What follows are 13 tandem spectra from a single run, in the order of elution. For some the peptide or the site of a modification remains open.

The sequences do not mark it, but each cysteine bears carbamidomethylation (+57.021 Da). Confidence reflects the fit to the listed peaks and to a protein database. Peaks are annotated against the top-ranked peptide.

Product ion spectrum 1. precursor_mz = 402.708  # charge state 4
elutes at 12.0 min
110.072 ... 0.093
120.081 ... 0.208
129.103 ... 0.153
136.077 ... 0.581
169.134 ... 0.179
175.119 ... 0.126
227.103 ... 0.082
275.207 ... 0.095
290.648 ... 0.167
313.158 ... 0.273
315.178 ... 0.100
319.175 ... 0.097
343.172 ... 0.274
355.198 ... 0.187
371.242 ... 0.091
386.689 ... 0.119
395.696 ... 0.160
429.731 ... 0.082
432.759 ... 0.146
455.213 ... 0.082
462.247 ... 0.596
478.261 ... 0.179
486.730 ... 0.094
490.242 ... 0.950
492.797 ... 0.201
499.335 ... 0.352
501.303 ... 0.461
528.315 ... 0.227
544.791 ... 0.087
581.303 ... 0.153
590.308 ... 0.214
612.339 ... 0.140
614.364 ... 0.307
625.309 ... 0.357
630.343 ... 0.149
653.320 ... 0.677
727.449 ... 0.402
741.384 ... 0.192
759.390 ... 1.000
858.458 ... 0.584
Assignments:
y2 +KK	275.21
y4 +PE	501.30
y5 +E	630.34
y6 +E	759.39
y7 +V	858.46
y7 2+	429.73
y8 2+ +P	478.26
y8 3+	319.18
b3 +GRE	343.17
b4 +F	490.24
y1-H2O	129.10
y5-H2O	612.34
y6-H2O	741.38
a3	315.18
a4	462.25
EP internal	227.10
PEK internal	355.20
PVEE internal	455.21
immonium F	120.08
immonium Y	136.08
Top hit: GREFYPVEEPEKK
Chance of being right: 99%
Calculated mass: 1606.7991 Da | Share of listed intensity explained: 58% | Order not shown by the fragments: G1-E3, P10-E11

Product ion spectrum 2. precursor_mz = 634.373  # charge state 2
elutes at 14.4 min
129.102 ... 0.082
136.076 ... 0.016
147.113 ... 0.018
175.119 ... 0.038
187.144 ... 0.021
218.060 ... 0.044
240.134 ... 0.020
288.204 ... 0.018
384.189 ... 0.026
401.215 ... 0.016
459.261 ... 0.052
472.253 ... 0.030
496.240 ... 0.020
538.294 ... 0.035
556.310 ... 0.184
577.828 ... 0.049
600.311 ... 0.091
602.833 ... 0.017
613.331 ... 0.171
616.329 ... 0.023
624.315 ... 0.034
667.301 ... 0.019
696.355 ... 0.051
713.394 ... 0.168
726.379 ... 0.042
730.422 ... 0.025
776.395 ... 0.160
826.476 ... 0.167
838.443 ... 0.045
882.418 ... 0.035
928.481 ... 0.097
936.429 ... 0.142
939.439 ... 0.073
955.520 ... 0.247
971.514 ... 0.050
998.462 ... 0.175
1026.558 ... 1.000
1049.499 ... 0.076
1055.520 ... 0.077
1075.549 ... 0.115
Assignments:
y1 +R	175.12
y3 +PE	401.22
y4 +A	472.25
y5 +Q	600.31
y6 +I	713.39
y7 +I	826.48
y8 +E	955.52
y9 +A	1026.56
y10 2+ +K	577.83
y3-NH3	384.19
Top hit: LKAEIIQAPER
Chance of being right: 99%
Calculated mass: 1266.7296 Da | Share of listed intensity explained: 49% | Order not shown by the fragments: P9-E10
Likely interfering peptide: GCLCYGPPGTGK, 2+, precursor 633.78. Ions: y1 147.11, b2 218.06, y6 556.31, y7 613.33, y8 776.40, y9 936.43

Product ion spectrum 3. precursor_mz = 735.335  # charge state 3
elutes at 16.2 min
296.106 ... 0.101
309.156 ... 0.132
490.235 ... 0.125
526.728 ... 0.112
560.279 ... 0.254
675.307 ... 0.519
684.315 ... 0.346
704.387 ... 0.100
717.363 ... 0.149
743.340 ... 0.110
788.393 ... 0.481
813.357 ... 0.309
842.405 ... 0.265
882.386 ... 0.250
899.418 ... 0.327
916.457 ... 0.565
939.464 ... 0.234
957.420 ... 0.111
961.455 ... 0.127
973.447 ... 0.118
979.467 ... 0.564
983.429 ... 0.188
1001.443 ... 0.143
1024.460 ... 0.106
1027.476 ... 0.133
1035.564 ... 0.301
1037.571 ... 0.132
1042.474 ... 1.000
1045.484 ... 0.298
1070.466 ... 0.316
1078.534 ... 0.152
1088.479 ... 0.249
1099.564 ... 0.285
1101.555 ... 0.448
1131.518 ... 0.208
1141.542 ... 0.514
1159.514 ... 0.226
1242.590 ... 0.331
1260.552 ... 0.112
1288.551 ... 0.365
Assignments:
y4	560.28
y5 +D	675.31
y6 +L	788.39
y7 +Q	916.46
y8 +E	1045.48
y17 2+	1024.46
b5	684.32
b6 +E	813.36
b8 +ST	1001.44
b9 +S	1088.48
b10 +A	1159.51
b11 +E	1288.55
y7-NH3	899.42
y8-H2O	1027.48
b7-H2O	882.39
b8-H2O	983.43
b9-H2O	1070.47
a8	973.45
a10	1131.52
a11	1260.55
Top hit: RPEWDESTSAEQLDQQER
Chance of being right: 99%
Calculated mass: 2202.9778 Da | Share of listed intensity explained: 51% | Order not shown by the fragments: P2-D5, S7-T8, Q15-R18

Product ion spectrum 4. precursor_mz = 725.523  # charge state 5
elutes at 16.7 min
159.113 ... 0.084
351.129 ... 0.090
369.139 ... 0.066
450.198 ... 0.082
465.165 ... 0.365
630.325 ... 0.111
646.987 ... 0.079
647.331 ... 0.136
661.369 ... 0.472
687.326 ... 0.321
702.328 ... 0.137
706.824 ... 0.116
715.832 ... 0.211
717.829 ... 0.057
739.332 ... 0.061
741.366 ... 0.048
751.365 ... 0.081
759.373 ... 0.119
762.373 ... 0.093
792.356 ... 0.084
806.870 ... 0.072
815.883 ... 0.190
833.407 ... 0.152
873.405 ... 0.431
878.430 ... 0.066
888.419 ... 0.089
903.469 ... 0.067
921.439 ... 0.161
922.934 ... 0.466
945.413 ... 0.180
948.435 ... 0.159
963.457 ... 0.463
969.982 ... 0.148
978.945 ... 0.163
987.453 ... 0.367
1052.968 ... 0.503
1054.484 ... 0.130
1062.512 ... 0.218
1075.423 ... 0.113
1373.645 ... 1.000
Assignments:
y8	903.47
y12	1373.65
y12 2+	687.33
y13 2+ +K	751.37
y14 2+ +E	815.88
y15 2+ +D	873.41
y16 2+ +V	922.93
y17 2+ +E	987.45
y18 2+ +M	1052.97
y18 3+	702.33
b7	759.37
b8 +E	888.42
y14-H2O 2+	806.87
y17-NH3 2+	978.95
b7-H2O	741.37
a2	159.11
Top hit: SVSKEVEEEDEEEMEVDEKPEEDEGKIEEAK
Chance of being right: 90%
Calculated mass: 3622.5727 Da | Share of listed intensity explained: 52% | Order not shown by the fragments: S1-E7, E9-E13, P20-D23, E24-K31

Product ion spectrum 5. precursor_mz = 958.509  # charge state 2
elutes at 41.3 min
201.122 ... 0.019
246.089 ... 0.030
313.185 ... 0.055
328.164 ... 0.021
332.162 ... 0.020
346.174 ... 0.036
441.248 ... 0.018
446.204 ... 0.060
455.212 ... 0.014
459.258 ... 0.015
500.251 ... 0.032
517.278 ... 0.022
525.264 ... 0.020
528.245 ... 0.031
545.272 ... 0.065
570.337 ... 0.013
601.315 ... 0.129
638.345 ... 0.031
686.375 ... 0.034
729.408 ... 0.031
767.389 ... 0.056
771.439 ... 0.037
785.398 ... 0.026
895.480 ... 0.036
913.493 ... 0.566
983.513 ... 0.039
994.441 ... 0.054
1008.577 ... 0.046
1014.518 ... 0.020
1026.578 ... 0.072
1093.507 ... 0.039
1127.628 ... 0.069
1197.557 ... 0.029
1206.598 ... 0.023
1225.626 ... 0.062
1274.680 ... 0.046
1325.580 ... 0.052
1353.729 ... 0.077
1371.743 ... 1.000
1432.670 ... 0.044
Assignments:
y5	601.32
y6 +K	729.41
y8 +PS	913.49
y9 +I	1026.58
y10 +T	1127.63
y11 +F	1274.68
y12 +P	1371.74
y12 2+	686.38
b2 +SL	201.12
b3 +M	332.16
b4 +N	446.20
b5 +V	545.27
y8-H2O	895.48
y12-H2O	1353.73
b5-NH3	528.25
a5	517.28
MN internal	246.09
PSK internal	313.19
PFT-H2O internal	328.16
PFT internal	346.17
PDLE internal	455.21
PFTI internal	459.26
PSKPD internal	525.26
PSKPDL internal	638.35
Top hit: SLMNVPFTIPSKPDLEK
Chance of being right: 99%
Calculated mass: 1915.0125 Da | Share of listed intensity explained: 81% | Order not shown by the fragments: S1-L2, P10-S11, P13-K17

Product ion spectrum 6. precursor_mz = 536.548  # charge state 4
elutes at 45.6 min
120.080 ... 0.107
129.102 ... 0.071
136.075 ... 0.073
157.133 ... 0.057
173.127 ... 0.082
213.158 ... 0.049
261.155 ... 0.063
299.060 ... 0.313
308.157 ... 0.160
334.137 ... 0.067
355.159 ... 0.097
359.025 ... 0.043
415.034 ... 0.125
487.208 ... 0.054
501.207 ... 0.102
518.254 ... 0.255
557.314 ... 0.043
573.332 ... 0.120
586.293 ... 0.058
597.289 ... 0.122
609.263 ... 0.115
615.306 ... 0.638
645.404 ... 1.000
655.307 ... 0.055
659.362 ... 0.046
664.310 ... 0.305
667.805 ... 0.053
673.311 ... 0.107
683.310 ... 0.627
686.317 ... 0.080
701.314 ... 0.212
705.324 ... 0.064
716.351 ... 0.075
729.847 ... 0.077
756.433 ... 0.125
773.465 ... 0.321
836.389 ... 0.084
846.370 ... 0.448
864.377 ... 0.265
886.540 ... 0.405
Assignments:
y2 +NK	261.16
y5 +GAE	518.25
y6 +P	615.31
y6 2+	308.16
y7 +T	716.35
b2 +VL	213.16
y1-H2O	129.10
b14-NH3 2+	756.43
FEG internal	334.14
PGAE internal	355.16
immonium F	120.08
Top hit: VLFEGILLKPSMVTPGAENK
Chance of being right: 90%
Calculated mass: 2142.1759 Da | Share of listed intensity explained: 24% | Order not shown by the fragments: V1-L2, F3-V13, G16-E18, N19-K20

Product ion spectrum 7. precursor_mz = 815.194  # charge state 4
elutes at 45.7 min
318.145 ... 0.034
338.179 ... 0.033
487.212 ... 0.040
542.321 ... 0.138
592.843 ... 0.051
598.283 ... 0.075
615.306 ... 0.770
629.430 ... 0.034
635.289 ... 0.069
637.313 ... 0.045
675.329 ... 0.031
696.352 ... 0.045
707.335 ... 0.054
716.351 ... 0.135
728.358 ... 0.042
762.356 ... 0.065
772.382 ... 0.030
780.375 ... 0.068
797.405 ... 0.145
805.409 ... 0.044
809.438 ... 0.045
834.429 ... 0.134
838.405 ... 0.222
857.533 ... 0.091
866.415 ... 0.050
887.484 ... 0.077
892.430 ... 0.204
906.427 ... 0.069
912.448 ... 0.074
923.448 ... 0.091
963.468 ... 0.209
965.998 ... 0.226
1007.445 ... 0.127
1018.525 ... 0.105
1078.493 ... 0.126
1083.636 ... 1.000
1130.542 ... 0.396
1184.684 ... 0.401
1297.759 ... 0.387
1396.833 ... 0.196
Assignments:
y5	629.43
y7 +EV	857.53
y9 +PE	1083.64
y9 2+	542.32
y10 +T	1184.68
y10 2+	592.84
y11 +L	1297.76
y12 +V	1396.83
b3 +GIM[Oxidation]	318.15
b13 2+	696.35
b17-NH3 2+	866.42
Top hit: GIM[Oxidation]TSYVEKPTPAQAASLVLTPEEVLQLKK
Chance of being right: 90%
Calculated mass: 3256.7629 Da | Share of listed intensity explained: 39% | Order not shown by the fragments: G1-M3, T4-A13, Q14-L18, P22-E23, E24-V25, L26-K30

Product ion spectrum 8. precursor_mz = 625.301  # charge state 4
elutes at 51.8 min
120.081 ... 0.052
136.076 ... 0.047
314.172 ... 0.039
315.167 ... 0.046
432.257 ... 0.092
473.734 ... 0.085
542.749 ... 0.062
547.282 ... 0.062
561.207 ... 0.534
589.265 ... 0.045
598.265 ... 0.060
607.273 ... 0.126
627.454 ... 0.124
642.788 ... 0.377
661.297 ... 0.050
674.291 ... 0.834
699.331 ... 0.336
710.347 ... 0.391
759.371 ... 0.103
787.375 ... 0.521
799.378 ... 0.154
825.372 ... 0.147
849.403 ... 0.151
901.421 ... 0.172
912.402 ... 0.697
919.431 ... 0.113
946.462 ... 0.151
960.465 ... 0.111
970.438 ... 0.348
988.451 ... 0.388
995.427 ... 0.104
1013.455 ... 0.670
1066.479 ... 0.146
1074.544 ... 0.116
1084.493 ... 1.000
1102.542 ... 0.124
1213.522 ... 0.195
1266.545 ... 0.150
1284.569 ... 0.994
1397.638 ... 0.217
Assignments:
y3 +REK	432.26
y4 +D	547.28
y5 +Y	710.35
y6 +D	825.37
y7 +S	912.40
y8 +T	1013.46
y9 +A	1084.49
y9 2+	542.75
y10 +E	1213.52
y10 2+	607.27
y11 +A	1284.57
y11 2+	642.79
y12 +I	1397.64
y12 2+	699.33
y14 2+ +SI	799.38
b4	561.21
b5 +L	674.29
b6 +L	787.38
b7 +N	901.42
b8 +S	988.45
y9-H2O	1066.48
y10-H2O 2+	598.27
y11-H2O	1266.55
b8-H2O	970.44
IAE internal	314.17
LNS internal	315.17
immonium Y	136.08
Top hit: ERCDLLNSIIAEATSDYDREK
Chance of being right: 98%
Calculated mass: 2497.1755 Da | Share of listed intensity explained: 87% | Order not shown by the fragments: E1-D4, R19-K21

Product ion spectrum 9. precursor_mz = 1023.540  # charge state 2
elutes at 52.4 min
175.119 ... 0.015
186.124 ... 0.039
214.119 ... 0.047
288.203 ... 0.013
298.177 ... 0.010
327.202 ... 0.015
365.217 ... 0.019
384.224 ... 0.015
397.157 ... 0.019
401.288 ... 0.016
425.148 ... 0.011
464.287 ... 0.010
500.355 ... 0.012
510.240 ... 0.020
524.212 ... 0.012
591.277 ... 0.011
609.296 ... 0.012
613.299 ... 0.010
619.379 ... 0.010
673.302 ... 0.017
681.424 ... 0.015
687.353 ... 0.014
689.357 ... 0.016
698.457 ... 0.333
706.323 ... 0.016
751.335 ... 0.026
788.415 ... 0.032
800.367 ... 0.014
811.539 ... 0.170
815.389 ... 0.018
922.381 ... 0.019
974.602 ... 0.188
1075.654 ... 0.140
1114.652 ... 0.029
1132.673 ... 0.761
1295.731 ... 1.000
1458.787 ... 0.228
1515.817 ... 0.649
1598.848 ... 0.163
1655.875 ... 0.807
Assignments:
y1 +R	175.12
y2 +L	288.20
y3 +I	401.29
y4 +V	500.36
y6 +PT	698.46
y7 +L	811.54
y8 +Y	974.60
y9 +T	1075.65
y10 +G	1132.67
y11 +Y	1295.73
y12 +Y	1458.79
y13 +G	1515.82
b2 +NV	214.12
b3 +I	327.20
b4 +G	384.22
y6-NH3	681.42
y10-H2O	1114.65
y14-CH4SO	1598.85
y15-CH4SO	1655.88
a2	186.12
PTV internal	298.18
GM[Oxidation]GY internal	425.15
Top hit: NVIGM[Oxidation]GYYGTYLPTVILR
Chance of being right: 99%
Calculated mass: 2045.0656 Da | Share of listed intensity explained: 94% | Order not shown by the fragments: N1-V2, P13-T14

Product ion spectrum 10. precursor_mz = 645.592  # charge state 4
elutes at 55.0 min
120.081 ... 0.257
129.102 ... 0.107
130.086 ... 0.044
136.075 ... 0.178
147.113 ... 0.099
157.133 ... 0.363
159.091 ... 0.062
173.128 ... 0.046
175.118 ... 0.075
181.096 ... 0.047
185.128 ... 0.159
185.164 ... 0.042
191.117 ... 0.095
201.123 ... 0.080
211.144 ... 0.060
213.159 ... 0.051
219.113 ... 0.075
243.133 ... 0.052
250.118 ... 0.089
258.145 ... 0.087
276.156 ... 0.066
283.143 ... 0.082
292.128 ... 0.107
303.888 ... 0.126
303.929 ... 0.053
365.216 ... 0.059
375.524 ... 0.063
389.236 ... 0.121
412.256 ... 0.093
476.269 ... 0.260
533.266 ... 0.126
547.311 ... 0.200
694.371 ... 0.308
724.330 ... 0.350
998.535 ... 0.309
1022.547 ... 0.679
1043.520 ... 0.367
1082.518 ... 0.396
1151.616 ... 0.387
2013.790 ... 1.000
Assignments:
y1 +K	147.11
y2 +E	276.16
y3 +L	389.24
y4 +S	476.27
y5 +A	547.31
y6 +F	694.37
y9 +TLN	1022.55
y10 +E	1151.62
b2 +AL	185.13
y1-H2O	129.10
y1-NH3	130.09
y2-H2O	258.15
y17-H2O 2+	998.54
a2	157.13
SL-CO internal	173.13
AF-CO internal	191.12
SL internal	201.12
AF internal	219.11
LE internal	243.13
YQ internal	292.13
immonium F	120.08
immonium Y	136.08
Top hit: ALAFYQQLKDHLETLNFASLEK
Chance of being right: 90%
Calculated mass: 2578.3431 Da | Share of listed intensity explained: 57% | Order not shown by the fragments: A1-L2, A3-L12, T14-N16

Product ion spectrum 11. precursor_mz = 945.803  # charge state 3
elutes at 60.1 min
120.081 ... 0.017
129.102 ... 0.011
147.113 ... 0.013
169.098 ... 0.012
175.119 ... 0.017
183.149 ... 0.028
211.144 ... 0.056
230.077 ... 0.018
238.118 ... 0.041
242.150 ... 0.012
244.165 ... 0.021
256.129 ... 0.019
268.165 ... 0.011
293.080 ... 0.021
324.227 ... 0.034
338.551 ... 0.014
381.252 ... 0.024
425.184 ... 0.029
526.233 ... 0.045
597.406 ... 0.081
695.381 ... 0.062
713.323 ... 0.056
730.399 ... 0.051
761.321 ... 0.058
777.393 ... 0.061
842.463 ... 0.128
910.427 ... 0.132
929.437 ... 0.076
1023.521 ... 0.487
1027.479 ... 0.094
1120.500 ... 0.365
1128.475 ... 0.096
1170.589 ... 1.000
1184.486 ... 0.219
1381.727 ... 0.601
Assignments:
y1 +K	147.11
y3 +MM[Oxidation]	425.18
y4 +T	526.23
y10	1184.49
b2 +DN	230.08
b8	910.43
b9 +I	1023.52
b10 +F	1170.59
y1-H2O	129.10
y10-CH4SO	1120.50
PA internal	169.10
PAS-H2O internal	238.12
PAS internal	256.13
PFHTVI internal	695.38
immonium F	120.08
Top hit: DNVPFHTVIFPASLIGTGEQWTMM[Oxidation]K
Chance of being right: 50%
Lower-ranked matches: DNVPFHTVIFPASLIGTGEQWTM[Oxidation]MK (prob. 40%)
Localization is not certain.

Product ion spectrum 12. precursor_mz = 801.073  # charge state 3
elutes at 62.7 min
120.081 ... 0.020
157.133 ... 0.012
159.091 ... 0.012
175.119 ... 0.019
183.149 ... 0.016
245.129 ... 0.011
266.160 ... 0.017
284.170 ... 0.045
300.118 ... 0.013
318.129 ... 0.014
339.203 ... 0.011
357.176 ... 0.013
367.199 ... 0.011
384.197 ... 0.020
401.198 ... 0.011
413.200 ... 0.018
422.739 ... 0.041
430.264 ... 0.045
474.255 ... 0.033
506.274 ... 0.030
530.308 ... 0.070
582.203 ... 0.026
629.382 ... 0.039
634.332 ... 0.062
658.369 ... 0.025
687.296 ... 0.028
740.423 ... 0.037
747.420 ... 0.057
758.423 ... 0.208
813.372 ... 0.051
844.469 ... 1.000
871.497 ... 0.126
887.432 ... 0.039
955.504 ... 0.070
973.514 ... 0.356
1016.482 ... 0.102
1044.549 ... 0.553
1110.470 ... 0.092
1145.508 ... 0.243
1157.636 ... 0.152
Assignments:
y1 +R	175.12
y4 +TVM	506.27
y5 +Q	634.33
y6 +I	747.42
y7 +P	844.47
y7 2+	422.74
y8 +E	973.51
y9 +A	1044.55
y10 +L	1157.64
b4	401.20
b10	1145.51
y4-NH3 2+	245.13
y8-H2O	955.50
a2	157.13
PIQ internal	339.20
immonium W	159.09
Top hit: LATDLDNSWEVLAEPIQTVMR
Chance of being right: 99%
Calculated mass: 2400.1995 Da | Share of listed intensity explained: 70% | Order not shown by the fragments: L1-D4, L5-E10, T18-M20

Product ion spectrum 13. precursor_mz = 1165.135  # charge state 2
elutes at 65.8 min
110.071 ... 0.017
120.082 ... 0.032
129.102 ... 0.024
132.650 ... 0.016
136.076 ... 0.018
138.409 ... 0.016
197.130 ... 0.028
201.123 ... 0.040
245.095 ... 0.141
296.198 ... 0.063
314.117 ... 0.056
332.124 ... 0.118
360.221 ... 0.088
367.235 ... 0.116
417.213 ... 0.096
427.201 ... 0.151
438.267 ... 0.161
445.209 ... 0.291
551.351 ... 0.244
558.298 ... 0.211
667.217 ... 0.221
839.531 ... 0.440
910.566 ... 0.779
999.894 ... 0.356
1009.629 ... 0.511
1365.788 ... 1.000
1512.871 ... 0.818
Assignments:
y4	360.22
y9	839.53
y10 +A	910.57
y11 +V	1009.63
y15	1365.79
y16 +F	1512.87
y1-H2O	129.10
y2-NH3	201.12
PM[Oxidation] internal	245.10
PM[Oxidation]S-H2O internal	314.12
PM[Oxidation]S internal	332.12
PM[Oxidation]SL internal	445.21
PVVAIA internal	551.35
immonium F	120.08
Top hit: VCPM[Oxidation]SLLFDAAVVAPVVAIAAAK
Chance of being right: 90%
Calculated mass: 2328.2585 Da | Share of listed intensity explained: 76% | Order not shown by the fragments: V1-L7, D9-V12, P15-I19, A20-K23

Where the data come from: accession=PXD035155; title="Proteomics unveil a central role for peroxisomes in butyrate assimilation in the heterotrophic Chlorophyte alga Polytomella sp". Derived from Polytomella sp. SAG 198.80. The sample: strain: SAG 198.80; material: cells; medium: HAP medium with acetate (1 gC/L); time: exponential growth phase. The enzyme used for digestion was trypsin. The mass spectrometer was Q Exactive HF.